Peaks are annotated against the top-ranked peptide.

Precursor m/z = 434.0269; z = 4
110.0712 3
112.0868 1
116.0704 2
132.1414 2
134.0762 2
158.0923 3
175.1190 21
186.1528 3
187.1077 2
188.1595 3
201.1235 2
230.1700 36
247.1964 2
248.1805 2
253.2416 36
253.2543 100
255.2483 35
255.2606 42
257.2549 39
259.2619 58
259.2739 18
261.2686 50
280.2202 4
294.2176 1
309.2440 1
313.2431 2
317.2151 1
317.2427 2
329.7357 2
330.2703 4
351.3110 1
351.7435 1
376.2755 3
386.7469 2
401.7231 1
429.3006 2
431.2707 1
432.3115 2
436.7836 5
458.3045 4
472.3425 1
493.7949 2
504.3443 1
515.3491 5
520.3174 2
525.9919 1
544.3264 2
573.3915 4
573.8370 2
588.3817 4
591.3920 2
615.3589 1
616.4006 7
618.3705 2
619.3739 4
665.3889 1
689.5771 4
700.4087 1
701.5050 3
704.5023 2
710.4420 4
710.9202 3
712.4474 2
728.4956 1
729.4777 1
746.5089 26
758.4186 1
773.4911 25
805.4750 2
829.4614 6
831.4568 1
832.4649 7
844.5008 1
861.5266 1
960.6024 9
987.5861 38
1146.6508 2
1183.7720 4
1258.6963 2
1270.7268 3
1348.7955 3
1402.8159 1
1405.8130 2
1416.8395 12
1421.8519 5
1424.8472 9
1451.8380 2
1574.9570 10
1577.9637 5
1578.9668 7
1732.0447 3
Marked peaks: y1 = 175.1190, y3^2 = 317.2151, y4 = 746.5089, y5 = 861.5266, y5^2 = 431.2707, y6 = 960.6024, y8^2 = 573.8370, b1^2 = 294.2176, b2^2 = 329.7357, b3 = 773.4911, b4^2 = 436.7836, b5 = 987.5861, y1-NH3 = 158.0923, y2-NH3 = 515.3491, y3-NH3 = 616.4006, y4-H2O = 728.4956, y4-NH3 = 729.4777, y5-NH3 = 844.5008, Imm-R-NH3 = 112.0868, cleaved tag = 230.1700
Leading candidate: [TMT6plex]-K[TMT6plex]ADVDITK[TMT6plex]R [high]
Precursor mass error: -1.8 ppm; Explained intensity: 25%; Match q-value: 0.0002; Organism: Mytilus galloprovincialis

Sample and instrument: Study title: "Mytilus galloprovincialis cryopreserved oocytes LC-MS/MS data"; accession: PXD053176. The sample was obtained from Mytilus galloprovincialis. Recorded for this sample: material: oocytes; multiplexed conditions: seawater control, DMSO 1.5 M, ethylene glycol 1.5 M, each cryoprotectant with flash freezing or monitored slow freezing; fraction: 5. enzyme=trypsin. Acquired on LTQ Orbitrap Elite.